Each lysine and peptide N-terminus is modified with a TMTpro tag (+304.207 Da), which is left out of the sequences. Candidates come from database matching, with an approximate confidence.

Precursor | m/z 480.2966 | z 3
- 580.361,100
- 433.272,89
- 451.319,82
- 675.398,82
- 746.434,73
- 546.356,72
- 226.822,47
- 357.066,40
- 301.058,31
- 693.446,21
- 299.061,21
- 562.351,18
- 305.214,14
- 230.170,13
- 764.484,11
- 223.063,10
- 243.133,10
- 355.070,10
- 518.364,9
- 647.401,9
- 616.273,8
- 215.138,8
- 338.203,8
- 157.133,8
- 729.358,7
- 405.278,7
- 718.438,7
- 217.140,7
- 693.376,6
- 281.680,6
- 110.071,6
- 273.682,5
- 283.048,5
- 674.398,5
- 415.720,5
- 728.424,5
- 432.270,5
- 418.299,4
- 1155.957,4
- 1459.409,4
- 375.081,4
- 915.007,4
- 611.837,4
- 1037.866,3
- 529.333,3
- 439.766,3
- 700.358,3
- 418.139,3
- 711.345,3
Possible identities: {"QLEALEK": "toss-up, 50%", "QIEAIEK": "toss-up, 50%"}
I/L variants: identical fragment masses.
Neutral mass: 1437.868 Da
Annotated peaks for the first candidate: 215.138: LE-CO internal, 243.133: LE internal, 281.680: y(2)-H2O 2+, 305.214: intact tag, 405.278: a(1), 433.272: b(1), 451.319: y(1), 518.364: a(2), 529.333: b(2)-NH3, 546.356: b(2), 562.351: y(2)-H2O, 580.361: y(2), 647.401: a(3), 675.398: b(3), 693.446: y(3), 718.438: a(4), 728.424: b(4)-H2O, 746.434: b(4), 764.484: y(4)

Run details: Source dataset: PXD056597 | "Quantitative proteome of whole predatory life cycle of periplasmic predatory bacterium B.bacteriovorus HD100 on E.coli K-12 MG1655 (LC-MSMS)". The sample is from Bdellovibrio bacteriovorus HD100. Sample conditions: strain: HD100 and K-12 MG1655; material: cell pellet; genotype: wild type; medium: Ca/HEPES buffer. The protein sample was treated with trypsin for digestion. Spectrometer: Orbitrap Fusion Lumos.